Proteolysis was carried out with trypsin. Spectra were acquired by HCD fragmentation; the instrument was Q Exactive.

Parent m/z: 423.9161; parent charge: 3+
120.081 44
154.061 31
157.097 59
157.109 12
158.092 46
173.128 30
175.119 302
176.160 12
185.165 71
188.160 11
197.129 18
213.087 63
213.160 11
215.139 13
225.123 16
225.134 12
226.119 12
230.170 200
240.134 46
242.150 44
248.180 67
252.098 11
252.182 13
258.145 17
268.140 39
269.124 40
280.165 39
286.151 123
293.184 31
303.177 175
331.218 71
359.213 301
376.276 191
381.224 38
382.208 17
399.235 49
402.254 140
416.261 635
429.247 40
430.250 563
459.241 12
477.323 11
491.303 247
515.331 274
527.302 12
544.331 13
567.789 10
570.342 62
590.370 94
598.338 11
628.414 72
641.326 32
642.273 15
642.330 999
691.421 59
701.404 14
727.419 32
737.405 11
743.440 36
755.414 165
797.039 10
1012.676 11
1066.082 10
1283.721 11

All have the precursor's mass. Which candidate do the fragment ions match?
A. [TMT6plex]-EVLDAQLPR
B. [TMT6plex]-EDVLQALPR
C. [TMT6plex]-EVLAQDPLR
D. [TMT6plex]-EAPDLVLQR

Chosen: D ([TMT6plex]-EAPDLVLQR).

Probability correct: 99%
Matched peaks: [(175.119, "y(1)"), (303.177, "y(2)"), (416.261, "y(3)"), (515.331, "y(4)"), (628.414, "y(5)"), (743.440, "y(6)"), (359.213, "b(1)"), (430.250, "b(2)"), (527.302, "b(3)"), (642.330, "b(4)"), (755.414, "b(5)"), (157.109, "y(1)-H2O"), (158.092, "y(1)-NH3"), (286.151, "y(2)-NH3"), (399.235, "y(3)-NH3"), (737.405, "b(5)-H2O"), (331.218, "a(1)"), (402.254, "a(2)"), (727.419, "a(5)"), (185.165, "int LV-CO"), (213.087, "int PD"), (213.160, "int LV"), (242.150, "int LQ"), (230.170, "cleaved tag")]